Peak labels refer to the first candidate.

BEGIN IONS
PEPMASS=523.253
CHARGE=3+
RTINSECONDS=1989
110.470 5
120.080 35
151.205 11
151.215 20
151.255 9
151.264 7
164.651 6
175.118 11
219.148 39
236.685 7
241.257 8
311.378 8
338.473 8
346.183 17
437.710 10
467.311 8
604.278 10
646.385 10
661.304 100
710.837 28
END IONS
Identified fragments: 175.118 [y1 +R]; 346.183 [y3 +GN]; 604.278 [y10²⁺]; 661.304 [y11²⁺ +N]; 710.837 [y12²⁺ +V]; 219.148 [a2]; 120.080 [imm. F]
Likeliest peptide: FVNC[+57.0215]VRFSPDGNR (confidence 0.90)
Chemical formula: C67H102N22O20S
Calculated mass: 1566.7361 Da
Bonds covered: 5 of 12
Protein: WD repeat-containing protein 1 (WDR1, O75083)
Taxon: Homo sapiens

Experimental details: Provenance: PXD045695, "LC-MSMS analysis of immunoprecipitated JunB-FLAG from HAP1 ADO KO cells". The material is from Homo sapiens. Experimental condition: strain: HAP1; material: cells; genotype: ADO knockout, transfected with JUNB-FLAG plasmid; health: chronic myelogenous leukemia derived cell line; treatment: non-targeting control siRNA; dose: 25 nM siRNA; medium: IMDM; extract: JUNB-FLAG immunoprecipitation (Flag-Trap), Arg-C digest. The fragmentation method was HCD, and the measurements were made on Orbitrap Eclipse.